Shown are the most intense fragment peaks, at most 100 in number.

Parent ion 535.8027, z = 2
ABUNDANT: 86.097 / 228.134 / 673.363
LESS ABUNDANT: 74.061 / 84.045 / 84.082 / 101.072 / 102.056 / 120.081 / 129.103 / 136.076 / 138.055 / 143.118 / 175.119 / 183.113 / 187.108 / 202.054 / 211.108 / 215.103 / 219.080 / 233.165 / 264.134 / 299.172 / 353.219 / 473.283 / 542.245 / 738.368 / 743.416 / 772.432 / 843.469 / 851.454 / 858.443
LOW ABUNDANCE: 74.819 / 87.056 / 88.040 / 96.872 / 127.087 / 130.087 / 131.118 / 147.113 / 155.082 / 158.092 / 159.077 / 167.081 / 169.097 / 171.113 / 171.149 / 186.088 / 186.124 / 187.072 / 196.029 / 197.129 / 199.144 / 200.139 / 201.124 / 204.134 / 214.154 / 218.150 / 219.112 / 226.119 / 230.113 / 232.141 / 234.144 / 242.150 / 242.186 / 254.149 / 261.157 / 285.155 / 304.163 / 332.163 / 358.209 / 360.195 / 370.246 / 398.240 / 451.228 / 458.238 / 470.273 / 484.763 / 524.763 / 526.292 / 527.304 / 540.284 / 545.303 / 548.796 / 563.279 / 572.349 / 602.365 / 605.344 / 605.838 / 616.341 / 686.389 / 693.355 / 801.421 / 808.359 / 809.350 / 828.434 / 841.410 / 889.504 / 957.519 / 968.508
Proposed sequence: LNAVGAQLER
Estimated probability: 99%
Other contenders: none in contention
Formula: C45H79N15O15 | Precursor mass error: +2.7 ppm | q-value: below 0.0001 | Measured neutral mass: 1069.591 Da
Assignments:
84.045 imm. E-H2O
86.097 imm. L/I
87.056 imm. N
101.072 imm. Q
102.056 imm. E
158.092 y(1)-NH3
175.119 y(1)
200.139 a(2)
211.108 b(2)-NH3
228.134 b(2)
285.155 internal-NAV
299.172 b(3)
304.163 y(2)
370.246 a(4)
398.240 b(4)
545.303 y(4)
616.341 y(5)
673.363 y(6)
772.432 y(7)
843.469 y(8)
957.519 y(9)
Likely also present: DVDGNVLQGR, charge 2, m/z 536.77; its peaks: b(2) 215.103, y(2) 232.141, y(4) 473.283, y(5) 572.349, y(7) 743.416, b(8) 841.410, y(8) 858.443

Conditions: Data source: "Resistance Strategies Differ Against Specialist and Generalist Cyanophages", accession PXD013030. Sample details: organism: Synechococcus; treatment: cyanophage infection. The sample was digested using trypsin. MS/MS on Q Exactive, fragmentation by HCD.